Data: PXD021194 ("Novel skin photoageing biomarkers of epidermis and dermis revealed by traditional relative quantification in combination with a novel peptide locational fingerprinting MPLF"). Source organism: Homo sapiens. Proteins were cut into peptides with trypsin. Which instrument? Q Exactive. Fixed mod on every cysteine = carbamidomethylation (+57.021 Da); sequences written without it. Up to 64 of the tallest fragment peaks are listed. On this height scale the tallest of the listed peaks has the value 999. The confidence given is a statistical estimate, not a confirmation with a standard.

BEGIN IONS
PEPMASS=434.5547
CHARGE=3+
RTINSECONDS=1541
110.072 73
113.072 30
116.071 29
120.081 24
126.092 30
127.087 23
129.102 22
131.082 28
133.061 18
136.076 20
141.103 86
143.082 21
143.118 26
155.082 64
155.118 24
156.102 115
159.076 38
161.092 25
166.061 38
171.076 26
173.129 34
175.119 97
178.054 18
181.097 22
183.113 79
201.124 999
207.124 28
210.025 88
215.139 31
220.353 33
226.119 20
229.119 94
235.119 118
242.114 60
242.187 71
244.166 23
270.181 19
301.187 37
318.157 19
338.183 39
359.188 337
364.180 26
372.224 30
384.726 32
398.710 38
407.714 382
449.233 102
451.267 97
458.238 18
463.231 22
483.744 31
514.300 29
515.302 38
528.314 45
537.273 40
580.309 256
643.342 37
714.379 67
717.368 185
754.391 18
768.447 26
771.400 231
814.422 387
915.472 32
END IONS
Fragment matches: 175.119 y1 +R; 338.183 y2 +Y; 451.267 y3 +L; 580.309 y4 +E; 717.368 y5 +H; 359.188 y5 2+; 814.422 y6 +P; 407.714 y6 2+; 915.472 y7 +T; 458.238 y7 2+; 537.273 y9 2+ +AS; 229.119 b2 +DI; 398.710 y6-H2O 2+; 449.233 y7-H2O 2+; 201.124 a2; 131.082 int. AS-CO; 159.076 int. AS; 207.124 int. PH-CO; 235.119 int. PH; 110.072 immonium H; 136.076 immonium Y
Candidates, best first:
1) DIASTPHELYR - 0.99
Mods: none | Monoisotopic mass: 1300.6412 Da | Matched intensity: 66% | Cleavages seen: 8 of 10 | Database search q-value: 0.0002 | Observed mass: 1300.642 Da | Stretches of unproven order: D1-I2, A3-S4